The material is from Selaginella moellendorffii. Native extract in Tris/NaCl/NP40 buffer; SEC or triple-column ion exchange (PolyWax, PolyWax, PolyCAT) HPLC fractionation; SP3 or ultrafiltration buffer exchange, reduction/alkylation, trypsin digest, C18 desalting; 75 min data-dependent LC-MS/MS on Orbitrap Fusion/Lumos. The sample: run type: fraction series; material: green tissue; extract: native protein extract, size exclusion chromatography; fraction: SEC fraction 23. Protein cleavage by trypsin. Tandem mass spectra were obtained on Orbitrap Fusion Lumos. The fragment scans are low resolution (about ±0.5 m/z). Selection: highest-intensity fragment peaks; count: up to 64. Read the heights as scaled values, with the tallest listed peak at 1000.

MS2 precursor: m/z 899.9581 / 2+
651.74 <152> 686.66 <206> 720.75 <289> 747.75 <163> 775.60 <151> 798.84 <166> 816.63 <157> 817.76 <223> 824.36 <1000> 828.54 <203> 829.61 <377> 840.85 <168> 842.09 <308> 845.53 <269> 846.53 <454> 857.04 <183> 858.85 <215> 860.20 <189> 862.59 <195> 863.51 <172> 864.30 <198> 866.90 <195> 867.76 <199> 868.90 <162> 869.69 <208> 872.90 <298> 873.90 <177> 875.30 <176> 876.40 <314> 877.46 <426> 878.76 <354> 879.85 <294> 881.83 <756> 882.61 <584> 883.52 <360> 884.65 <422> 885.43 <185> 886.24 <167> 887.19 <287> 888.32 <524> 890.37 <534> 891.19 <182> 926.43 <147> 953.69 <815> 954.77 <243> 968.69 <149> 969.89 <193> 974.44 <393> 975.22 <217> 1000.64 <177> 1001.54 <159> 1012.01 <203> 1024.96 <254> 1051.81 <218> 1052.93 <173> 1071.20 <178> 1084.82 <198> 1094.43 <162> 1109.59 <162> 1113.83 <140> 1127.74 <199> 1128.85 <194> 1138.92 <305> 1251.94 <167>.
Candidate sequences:
* EAM(ox)EALNAPGLVVEPSR	90%
Chemical formula: C76H127N21O27S
Theoretical neutral mass: 1797.8931 Da
Error: +4.7 ppm
Explained intensity: 17%
Backbone bonds with an ion: 6 of 16
Precursor neutral mass: 1797.902 Da
Order not fixed by the main ion series: E1-A5, P9-G10, V12-R17
Annotation:
686.66 y6
953.69 y9
1138.92 y11
1251.94 y12
775.60 b7
846.53 b8
1000.64 b10
1113.83 b11
828.54 b8-H2O
954.77 y9 isotope